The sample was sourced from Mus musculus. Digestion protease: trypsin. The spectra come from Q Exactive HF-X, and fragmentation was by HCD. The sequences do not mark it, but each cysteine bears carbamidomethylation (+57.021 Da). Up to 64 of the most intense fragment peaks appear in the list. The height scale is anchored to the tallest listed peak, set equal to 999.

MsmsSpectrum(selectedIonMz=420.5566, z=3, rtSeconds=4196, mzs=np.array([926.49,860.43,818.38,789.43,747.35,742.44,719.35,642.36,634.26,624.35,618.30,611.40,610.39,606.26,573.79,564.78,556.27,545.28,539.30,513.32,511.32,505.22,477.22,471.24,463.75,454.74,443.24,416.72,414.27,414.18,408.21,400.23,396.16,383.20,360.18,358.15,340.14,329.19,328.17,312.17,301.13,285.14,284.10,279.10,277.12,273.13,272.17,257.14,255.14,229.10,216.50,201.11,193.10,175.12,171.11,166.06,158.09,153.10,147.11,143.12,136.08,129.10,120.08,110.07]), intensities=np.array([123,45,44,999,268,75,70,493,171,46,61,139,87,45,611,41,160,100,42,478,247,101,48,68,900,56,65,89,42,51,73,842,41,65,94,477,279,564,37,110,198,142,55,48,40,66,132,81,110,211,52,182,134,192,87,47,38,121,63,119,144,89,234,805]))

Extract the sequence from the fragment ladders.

The precursor at m/z 420.5566, charge 3+, has a neutral mass of 1258.648 Da.

y series, C-terminal end first, starting from the mass of water plus a proton (19.018):
y1 175.12: +156.10 = R
y2 272.17: +97.05 = P
y3 329.19: +57.02 = G
y4 400.23: +71.04 = A
y5 513.32: +113.09 = L/I
y6 642.36: +129.04 = E
y7 789.43: +147.07 = F
y8 926.49: +137.06 = H
Last y ion to whole peptide (MH+): 333.17 = a gap consistent with F + W

With a proton (1.007) as the starting point, the b ladder from the N-terminus reads:
b2 171.11: +170.10 = a gap consistent with A + V, or G + L/I
b4 471.24: +300.13 = a gap consistent with H + Y, or N + W
b5 618.30: +147.06 = F
b6 747.35: +129.05 = E
b7 860.43: +113.08 = L/I

The complement of y 926.49 lies 163.06 from b 171.11: Y

So far the sequence reads <gap 170.10>YHFELAGPR, with masses in place of the unread parts. Read L as L or I.

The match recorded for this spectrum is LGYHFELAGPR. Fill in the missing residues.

The gap of 170.10 is LG, calculated 170.106.
The peptide's calculated mass is 1258.646 Da.

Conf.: very high
Ion assignments:
789.43	y7
463.75	y8++
400.23	y4
110.07	Imm-H
573.79	y10++
329.19	y3
642.36	y6
513.32	y5
358.15	GYH internal
747.35	b6
120.08	Imm-F
301.13	YH internal
175.12	y1
136.08	Imm-Y
285.14	HF internal
272.17	y2
926.49	y8
153.10	b2-H2O
143.12	a2
312.17	y3-NH3
255.14	y2-NH3
505.22	GYHF internal
545.28	y9++
171.11	b2
257.14	HF-CO internal
719.35	a6
471.24	b4
273.13	YH-CO internal
383.20	y4-NH3
443.24	a4
618.30	b5
454.74	y8-H2O++
414.18	HFE internal
624.35	y6-H2O
860.43	b7
396.16	HFE-H2O internal
564.78	y10-H2O++
277.12	FE internal
158.09	y1-NH3